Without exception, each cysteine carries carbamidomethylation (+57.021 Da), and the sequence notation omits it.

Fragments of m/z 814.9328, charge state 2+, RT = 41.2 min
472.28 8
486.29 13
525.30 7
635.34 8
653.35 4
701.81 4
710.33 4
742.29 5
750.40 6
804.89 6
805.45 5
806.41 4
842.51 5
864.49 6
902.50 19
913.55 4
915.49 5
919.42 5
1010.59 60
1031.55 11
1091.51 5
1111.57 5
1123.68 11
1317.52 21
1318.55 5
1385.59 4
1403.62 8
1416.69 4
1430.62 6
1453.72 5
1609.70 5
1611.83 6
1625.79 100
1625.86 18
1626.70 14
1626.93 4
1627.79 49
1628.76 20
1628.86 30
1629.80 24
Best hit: LVGDNVEPGIYPIDK
How sure: 0.90
Modified residues: none
Chemical formula: C74H117N17O24
Cleavages seen: 6 of 14
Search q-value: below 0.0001
Organism: Chryseobacterium nematophagum
Neutral mass: 1627.851 Da
Order not fixed by the main ion series: L1-V2, G3-V6, G9-I10, P12-K15
Interpreted peaks: 472.28 = y4+, 635.34 = y5+, 805.45 = y7+, 902.50 = y8+, 1031.55 = y9+, 1416.69 = y13+, 710.33 = b7-NH3+, 806.41 = precursor-NH3++, 1628.86 = precursor+
Likely co-fragmented peptide: GYFDQMGQKM(ox)DIPADKIPELK (3+), giving 486.29 = y4+, 742.29 = b6+, 1010.59 = y9+, 1123.68 = y10+, 1317.52 = b11+, 1430.62 = b12+

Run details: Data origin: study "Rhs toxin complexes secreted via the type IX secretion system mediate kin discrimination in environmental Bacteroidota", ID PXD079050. This one is from Chryseobacterium nematophagum. Experimental condition: material: culture supernatant (secreted proteins); time: overnight culture; extract: TCA precipitation. Protein digestion was performed with trypsin. Instrument: timsTOF HT.